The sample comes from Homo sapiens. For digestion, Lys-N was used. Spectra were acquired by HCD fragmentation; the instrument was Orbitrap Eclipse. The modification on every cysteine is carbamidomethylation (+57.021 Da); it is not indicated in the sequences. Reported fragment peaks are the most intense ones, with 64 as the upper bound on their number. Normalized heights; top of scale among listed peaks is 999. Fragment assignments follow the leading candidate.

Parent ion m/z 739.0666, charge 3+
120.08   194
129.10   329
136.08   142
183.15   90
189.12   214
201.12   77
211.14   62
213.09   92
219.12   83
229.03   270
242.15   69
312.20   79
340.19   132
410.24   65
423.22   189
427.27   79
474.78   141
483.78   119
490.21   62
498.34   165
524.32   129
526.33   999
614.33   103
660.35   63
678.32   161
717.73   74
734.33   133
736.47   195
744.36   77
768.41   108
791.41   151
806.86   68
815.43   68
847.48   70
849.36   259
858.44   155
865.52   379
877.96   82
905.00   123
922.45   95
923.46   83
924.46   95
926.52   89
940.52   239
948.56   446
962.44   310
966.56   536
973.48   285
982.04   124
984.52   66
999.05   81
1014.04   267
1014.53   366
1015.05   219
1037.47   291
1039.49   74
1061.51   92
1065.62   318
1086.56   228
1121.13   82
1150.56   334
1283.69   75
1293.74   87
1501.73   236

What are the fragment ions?
183.15 internal PL-CO | 189.12 y2 | 201.12 internal TV | 211.14 internal PL | 242.15 internal QL | 312.20 b6 2+ | 340.19 internal PLE | 410.24 b4-NH3 | 427.27 b4 | 474.78 b9-H2O 2+ | 483.78 b9 2+ | 490.21 internal RDAM[+15.9949] | 498.34 a5 | 524.32 b10-H2O 2+ | 526.33 b5 | 614.33 y6-CH4SO | 678.32 y6 | 717.73 prec-CH4SO 3+ | 736.47 b7 | 791.41 y7 | 847.48 b15 2+ | 858.44 y8-CH4SO | 865.52 b8 | 905.00 b16 2+ | 922.45 y8 | 940.52 b17 2+ | 948.56 b9-H2O | 966.56 b9 | 973.48 y9-CH4SO | 1014.04 b18 2+ | 1014.53 b18 2+ iso1 | 1037.47 y9 | 1065.62 b10 | 1086.56 y10-CH4SO | 1150.56 y10 | 1293.74 b12

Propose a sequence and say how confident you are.
KGQLVPLETVLDMLRDAM[+15.9949]VA
Estimated probability: 99%